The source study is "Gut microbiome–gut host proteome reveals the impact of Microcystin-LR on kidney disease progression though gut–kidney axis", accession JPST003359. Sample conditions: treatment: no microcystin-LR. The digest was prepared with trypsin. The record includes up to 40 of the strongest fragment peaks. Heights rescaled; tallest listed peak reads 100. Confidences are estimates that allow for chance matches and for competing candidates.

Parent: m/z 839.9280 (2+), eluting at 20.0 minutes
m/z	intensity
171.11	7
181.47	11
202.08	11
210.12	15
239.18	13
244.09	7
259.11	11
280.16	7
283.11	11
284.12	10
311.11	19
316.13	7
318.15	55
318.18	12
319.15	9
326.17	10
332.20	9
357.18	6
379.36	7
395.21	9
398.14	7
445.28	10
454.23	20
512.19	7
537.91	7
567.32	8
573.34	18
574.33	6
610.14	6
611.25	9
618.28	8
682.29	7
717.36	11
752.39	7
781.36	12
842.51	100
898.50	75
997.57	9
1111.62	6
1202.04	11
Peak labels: y8 at 898.50; b3 at 318.15; internal-PLDQ at 454.23; y5 at 573.34; b7 at 781.36; b7-64 at 717.36; y4 at 445.28; internal-PLD at 326.17; y3 at 332.20; y9 at 997.57; b2 at 171.11; b6 at 682.29; internal-M[+15.9949]YS at 398.14; internal-M[+15.9949]YSN at 512.19; y10 at 1111.62
Assignment: AVM[+15.9949]YSNVPLDQLGQK
Confidence in the match: 0.99
Also possible: none found
Modified residues: oxidation on M3
Precursor mass error: +1.1 ppm
Backbone bonds with an ion: 8 of 14
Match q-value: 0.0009
Measured neutral mass: 1677.841 Da
Stretches of unproven order: A1-V2, Y4-S5, P8-D10, G13-K15